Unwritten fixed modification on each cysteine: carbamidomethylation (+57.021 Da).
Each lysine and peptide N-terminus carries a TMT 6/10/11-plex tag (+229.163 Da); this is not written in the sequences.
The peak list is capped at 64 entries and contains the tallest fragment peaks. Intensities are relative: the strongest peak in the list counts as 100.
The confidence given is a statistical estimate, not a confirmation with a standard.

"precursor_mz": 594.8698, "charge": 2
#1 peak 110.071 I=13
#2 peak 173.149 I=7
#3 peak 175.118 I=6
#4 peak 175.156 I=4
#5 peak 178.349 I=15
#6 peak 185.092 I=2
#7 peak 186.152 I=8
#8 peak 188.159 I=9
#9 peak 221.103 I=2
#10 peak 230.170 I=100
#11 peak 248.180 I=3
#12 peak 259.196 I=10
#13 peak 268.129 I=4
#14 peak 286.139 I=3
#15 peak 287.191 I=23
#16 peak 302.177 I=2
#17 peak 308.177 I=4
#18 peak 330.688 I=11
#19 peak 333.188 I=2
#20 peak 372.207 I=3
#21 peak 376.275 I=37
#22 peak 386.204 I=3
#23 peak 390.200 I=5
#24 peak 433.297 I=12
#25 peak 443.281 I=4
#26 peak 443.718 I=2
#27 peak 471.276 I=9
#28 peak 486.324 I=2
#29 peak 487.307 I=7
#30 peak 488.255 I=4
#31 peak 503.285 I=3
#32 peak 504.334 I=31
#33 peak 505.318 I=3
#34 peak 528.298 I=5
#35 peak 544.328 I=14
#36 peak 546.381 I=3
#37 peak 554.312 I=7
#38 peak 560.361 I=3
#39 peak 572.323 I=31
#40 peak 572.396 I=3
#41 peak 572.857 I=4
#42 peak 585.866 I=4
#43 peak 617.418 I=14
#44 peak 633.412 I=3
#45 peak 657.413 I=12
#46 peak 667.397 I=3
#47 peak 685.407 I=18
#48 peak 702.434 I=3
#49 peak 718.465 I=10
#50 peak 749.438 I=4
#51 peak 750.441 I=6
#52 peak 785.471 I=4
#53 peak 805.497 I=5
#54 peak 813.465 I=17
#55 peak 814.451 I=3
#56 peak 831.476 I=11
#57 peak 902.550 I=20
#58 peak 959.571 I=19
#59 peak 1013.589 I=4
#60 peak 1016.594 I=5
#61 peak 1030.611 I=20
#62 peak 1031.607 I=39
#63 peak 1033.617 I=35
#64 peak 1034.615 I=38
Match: GPSTIQK
Confidence in the match: 0.99
PTMs: only the fixed ones | Molecular formula: C47[13C]8H95N11[15N]2O15 | Theoretical neutral mass: 1187.7280 Da | Mass error: -2.5 ppm | Share of listed intensity explained: 54% | Cleavages seen: 6 of 6 | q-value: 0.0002 | Source protein: Transcription elongation factor SPT6 (SUPT6H, Q7KZ85) | Taxon: Homo sapiens | Observed mass: 1187.725 Da | Residues whose order the peaks leave open: none
Peak assignments: tag ion = 230.170, a1 = 259.196, internal PST-H2O = 268.129, internal PST = 286.139, b1 = 287.191, y1 = 376.275, a3 = 443.281, b3 = 471.276, y2-H2O = 486.324, y2-NH3 = 487.307, y2 = 504.334, a4 = 544.328, b4-H2O = 554.312, b4 = 572.323, p-H2O++ = 585.866, y3 = 617.418, a5 = 657.413, b5-H2O = 667.397, b5 = 685.407, y4 = 718.465, a6 = 785.471, y5 = 805.497, b6 = 813.465, y6 = 902.550

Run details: Species in the dataset: Homo sapiens and Mus musculus. Recorded for this sample: material: patient-derived xenograft tumor; clinical group: ER-positive breast cancer; fraction: 05. The digestion used trypsin. Spectra were acquired by HCD fragmentation; the instrument was LTQ Orbitrap.